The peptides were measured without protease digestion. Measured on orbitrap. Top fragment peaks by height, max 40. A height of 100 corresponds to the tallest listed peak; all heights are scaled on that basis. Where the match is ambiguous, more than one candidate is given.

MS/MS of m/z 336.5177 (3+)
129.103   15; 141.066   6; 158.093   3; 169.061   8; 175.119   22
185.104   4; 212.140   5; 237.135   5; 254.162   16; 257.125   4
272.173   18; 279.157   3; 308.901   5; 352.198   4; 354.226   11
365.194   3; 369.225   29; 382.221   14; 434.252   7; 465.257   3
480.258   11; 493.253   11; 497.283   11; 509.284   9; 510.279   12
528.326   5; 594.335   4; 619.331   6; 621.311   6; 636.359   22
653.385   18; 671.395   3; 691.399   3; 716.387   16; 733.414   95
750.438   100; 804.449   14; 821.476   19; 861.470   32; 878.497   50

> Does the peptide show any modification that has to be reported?
No, there is none to report.

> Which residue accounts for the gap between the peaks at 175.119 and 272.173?
Observed 97.054, residue mass 97.053, matched to proline (P).

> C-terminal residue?
R, that is, arginine.

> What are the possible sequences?
EGAPRQPPR
Certainty: 99%

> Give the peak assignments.
y1 175.119 | y2 272.173 | y3 369.225 | y4 497.283 | y5 653.385 | y6 750.438 | y7 821.476 | y8 878.497 | y1-NH3 158.093 | y2-H2O 254.162 | y3-NH3 352.198 | y4-NH3 480.258 | y5-NH3 636.359 | y6-NH3 733.414 | y7-NH3 804.449 | y8-NH3 861.470 | b2-H2O 169.061 | b5-H2O 493.253 | b6-H2O 621.311 | int. PRQ 382.221

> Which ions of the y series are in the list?
y1, y2, y3, y4, y5, y6, y7 and y8.

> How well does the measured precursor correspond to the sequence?
From the calculated m/z, 336.5176, an error of +0.4 ppm follows.